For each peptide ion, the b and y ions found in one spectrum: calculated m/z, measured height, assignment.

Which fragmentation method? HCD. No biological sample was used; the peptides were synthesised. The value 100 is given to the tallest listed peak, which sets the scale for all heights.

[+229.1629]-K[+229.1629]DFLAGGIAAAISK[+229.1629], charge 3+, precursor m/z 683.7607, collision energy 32
288.700 3 y3(2+)
294.218 2 b1(2+)
351.731 57 b2(2+)
376.276 31 y1
395.255 1 y6(2+)
425.265 15 b3(2+)
463.308 100 y2
481.807 34 b4(2+)
517.326 41 b5(2+)
545.837 20 b6(2+)
574.347 82 b7(2+)
576.392 50 y3
630.889 82 b8(2+)
647.429 38 y4
666.408 75 b9(2+)
701.927 52 b10(2+)
718.466 24 y5
737.445 37 b11(2+)
789.503 21 y6
793.987 9 b12(2+)
837.503 4 b13(2+)
902.587 1 y7
959.609 1 y8
1016.630 2 y9

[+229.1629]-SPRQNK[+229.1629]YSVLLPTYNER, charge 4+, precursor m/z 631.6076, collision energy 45
175.119 100 y1
285.682 10 b3(2+)
304.162 12 y2
317.202 50 b1
349.711 3 b4(2+)
390.188 2 y6(2+)
390.577 3 b6(3+)
406.732 5 b5(2+)
418.204 12 y3
444.931 5 b7(3+)
473.942 20 b8(3+)
506.965 25 b9(3+)
544.659 20 b10(3+)
552.806 2 y9(2+)
570.356 5 b3
581.268 25 y4
585.361 3 b6(2+)
609.339 5 y13(3+)
666.893 13 b7(2+)
682.315 32 y5
698.415 4 b4
710.409 26 b8(2+)
759.943 16 b9(2+)
779.368 59 y6
812.458 8 b5
816.485 8 b10(2+)
892.452 8 y7
1005.536 3 y8
1104.605 2 y9

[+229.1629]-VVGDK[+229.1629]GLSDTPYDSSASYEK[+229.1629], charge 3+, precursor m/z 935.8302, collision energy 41
329.239 58 b1
376.276 74 y1
428.307 26 b2
485.328 9 b3
505.318 32 y2
507.821 13 b6(2+)
564.363 13 b7(2+)
600.355 67 b4
607.879 9 b8(2+)
665.393 100 b9(2+)
668.382 27 y3
715.916 15 b10(2+)
755.414 37 y4
826.451 22 y5
903.488 12 b13(2+)
1000.515 32 y7
1115.542 12 y8
1375.658 8 y10

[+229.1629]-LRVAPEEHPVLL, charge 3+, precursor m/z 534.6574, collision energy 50
132.102 4 y1
245.186 8 y2
250.181 15 b2(2+)
299.716 3 b3(2+)
335.234 17 b4(2+)
343.254 8 b1
383.760 13 b5(2+)
448.282 91 b6(2+)
512.803 100 b7(2+)
581.333 13 b8(2+)
598.424 5 b3
669.461 9 b4
766.514 1 b5
895.556 37 b6
1004.541 2 y9
1024.599 39 b7

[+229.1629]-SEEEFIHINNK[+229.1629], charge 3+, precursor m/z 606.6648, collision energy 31
359.226 1 y4(2+)
376.276 9 y1
427.756 48 y5(2+)
446.245 2 b2
484.298 4 y6(2+)
490.319 17 y2
551.274 89 b7(2+)
557.832 4 y7(2+)
575.287 5 b3
604.362 100 y3
607.816 18 b8(2+)
622.353 2 y8(2+)
664.838 9 b9(2+)
686.875 2 y9(2+)
704.330 27 b4
717.446 57 y4
721.859 3 b10(2+)
851.398 54 b5
854.505 16 y5
964.482 75 b6
967.589 1 y6
1101.541 4 b7

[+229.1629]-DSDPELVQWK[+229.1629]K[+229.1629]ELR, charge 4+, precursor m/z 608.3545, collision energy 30
175.119 6 y1
288.203 14 y2
345.197 2 b1
482.638 2 y7(3+)
515.661 2 y8(3+)
547.256 49 b3
553.355 12 y9(3+)
566.384 1 y5(2+)
628.721 100 y11(3+)
659.424 3 y6(2+)
696.074 1 y13(3+)
715.072 11 b12(3+)
723.453 5 y7(2+)
752.766 4 b13(3+)
772.987 4 y8(2+)
773.352 6 b5
829.530 2 y9(2+)
886.436 2 b6

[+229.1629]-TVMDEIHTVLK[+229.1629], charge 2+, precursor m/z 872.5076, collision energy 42
331.218 54 b1
376.276 100 y1
430.286 44 b2
489.360 43 y2
528.273 6 b7(2+)
561.327 14 b3
578.797 7 b8(2+)
588.428 21 y3
676.354 78 b4
689.476 28 y4
805.396 79 b5
826.535 21 y5
918.480 39 b6
939.619 5 y6
1055.539 9 b7

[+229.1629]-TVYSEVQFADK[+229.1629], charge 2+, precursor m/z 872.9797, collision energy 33
331.218 31 b1
376.276 100 y1
430.286 38 b2
491.303 18 y2
562.340 18 y3
593.350 29 b3
680.382 15 b4
709.408 26 y4
809.424 39 b5
837.467 24 y5
908.493 29 b6
936.535 17 y6
1036.551 22 b7
1065.578 9 y7
1152.610 20 y8
1183.620 11 b8
1254.657 6 b9
1315.673 21 y9
1369.684 22 b10
1414.742 10 y10

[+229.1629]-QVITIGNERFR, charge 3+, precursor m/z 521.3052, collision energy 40
175.119 39 y1
239.648 20 y3(2+)
304.169 9 y4(2+)
322.187 16 y2
358.229 73 b1
446.243 8 y7(2+)
457.297 100 b2
496.767 6 y8(2+)
553.309 10 y9(2+)
570.381 50 b3
602.844 15 y10(2+)
620.864 7 b9(2+)
671.429 53 b4
694.398 9 b10(2+)
778.395 14 y6
891.480 12 y7
992.527 13 y8

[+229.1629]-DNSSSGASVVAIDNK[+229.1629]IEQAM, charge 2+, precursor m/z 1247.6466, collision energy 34
345.197 52 b1
459.240 24 b2
546.272 27 b3
633.304 27 b4
720.336 26 b5
777.358 25 b6
848.395 50 b7
935.427 54 b8
948.539 16 y6
952.510 100 b15(2+)
1009.052 65 b16(2+)
1034.495 57 b9
1062.582 79 y7
1073.573 92 b17(2+)
1133.564 69 b10
1137.603 80 b18(2+)
1173.121 58 b19(2+)
1177.608 45 y8
1204.601 40 b11
1290.693 23 y9
1317.685 23 b12
1361.730 42 y10
1432.712 46 b13
1460.798 24 y11
1546.755 5 b14
1559.866 7 y12
1646.898 9 y13
1774.957 5 y15

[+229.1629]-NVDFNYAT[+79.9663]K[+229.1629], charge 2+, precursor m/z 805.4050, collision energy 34
344.213 47 b1
376.276 72 y1
443.282 32 b2
558.308 100 b3
705.377 21 b4
819.420 41 b5
982.483 26 b6
1053.520 19 b7

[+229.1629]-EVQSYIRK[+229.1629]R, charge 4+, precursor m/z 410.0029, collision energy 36
175.119 63 y1
344.743 2 y3(2+)
351.224 4 y6(3+)
359.213 100 b1
401.285 6 y4(2+)
458.281 46 b2
482.816 6 y5(2+)
526.332 31 y6(2+)
586.340 13 b3
590.362 13 y7(2+)
639.896 10 y8(2+)
673.372 8 b4

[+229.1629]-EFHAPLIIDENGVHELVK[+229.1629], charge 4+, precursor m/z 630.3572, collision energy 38
322.174 100 b3(2+)
357.692 52 b4(2+)
359.213 25 b1
376.276 52 y1
406.219 24 b5(2+)
427.768 29 y5(2+)
462.761 37 b6(2+)
475.344 40 y2
477.303 2 y6(2+)
505.813 9 y7(2+)
506.281 77 b2
519.303 12 b7(2+)
562.835 6 y8(2+)
575.845 5 b8(2+)
588.428 50 y3
602.351 2 y14(3+)
627.356 9 y9(2+)
633.358 7 b9(2+)
643.340 74 b3
644.334 21 b15(3+)
684.870 26 y10(2+)
697.880 4 b10(2+)
714.377 65 b4
717.471 49 y4
741.412 35 y11(2+)
754.901 3 b11(2+)
783.412 4 b12(2+)
797.954 25 y12(2+)
854.530 49 y5
903.022 9 y14(2+)
924.514 3 b6
953.598 3 y6
1010.620 5 y7
1037.598 2 b7
1124.662 3 y8
1253.705 3 y9
1368.732 4 y10
1481.816 2 y11

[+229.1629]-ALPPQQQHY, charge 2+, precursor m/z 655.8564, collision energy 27
182.081 2 y1
301.207 11 b1
319.140 55 y2
414.291 67 b2
447.199 8 y3
511.344 8 b3
565.319 70 b8(2+)
575.257 8 y4
703.316 3 y5
736.456 37 b5
800.369 6 y6
864.514 38 b6
897.421 64 y7
992.573 100 b7
1010.505 8 y8